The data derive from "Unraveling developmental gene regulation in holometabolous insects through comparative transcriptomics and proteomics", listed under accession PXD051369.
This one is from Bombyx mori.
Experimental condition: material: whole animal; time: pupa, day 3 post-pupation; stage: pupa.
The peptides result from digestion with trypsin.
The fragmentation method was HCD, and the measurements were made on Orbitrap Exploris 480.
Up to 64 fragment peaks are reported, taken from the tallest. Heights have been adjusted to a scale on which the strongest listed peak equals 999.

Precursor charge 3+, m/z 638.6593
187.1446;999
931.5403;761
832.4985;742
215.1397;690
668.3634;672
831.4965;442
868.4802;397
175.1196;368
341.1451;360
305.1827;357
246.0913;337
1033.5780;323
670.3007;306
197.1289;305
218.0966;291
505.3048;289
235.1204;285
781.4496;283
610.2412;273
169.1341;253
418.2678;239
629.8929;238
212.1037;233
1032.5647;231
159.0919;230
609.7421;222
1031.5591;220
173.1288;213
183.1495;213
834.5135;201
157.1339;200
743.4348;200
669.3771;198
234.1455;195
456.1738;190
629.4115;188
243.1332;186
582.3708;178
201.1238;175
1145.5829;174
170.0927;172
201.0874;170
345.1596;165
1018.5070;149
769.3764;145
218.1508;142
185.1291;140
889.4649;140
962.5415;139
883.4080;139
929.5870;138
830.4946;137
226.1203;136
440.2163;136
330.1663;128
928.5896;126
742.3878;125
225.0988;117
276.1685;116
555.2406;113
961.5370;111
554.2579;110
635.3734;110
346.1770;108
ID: TLDPNEVNYSIYSISAK [0.90]
PTMs: none; Formula: C85H132N20O30; Calculated monoisotopic mass: 1912.9418 Da; Matched intensity: 39%; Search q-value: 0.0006; Taxon: Bombyx mori
What each peak is: y2 218.1508, y3 305.1827, y4 418.2678, y5 505.3048, y6 668.3634, y7 781.4496, y8 868.4802, y10 1145.5829, b2 215.1397, b3 330.1663, b6 670.3007, b7 769.3764, b8 883.4080, y2-NH3 201.1238, b2-H2O 197.1289, a2 187.1446, int(PNE) 341.1451, int(LDPN) 440.2163, int(DPNE) 456.1738, int(PNEVN) 554.2579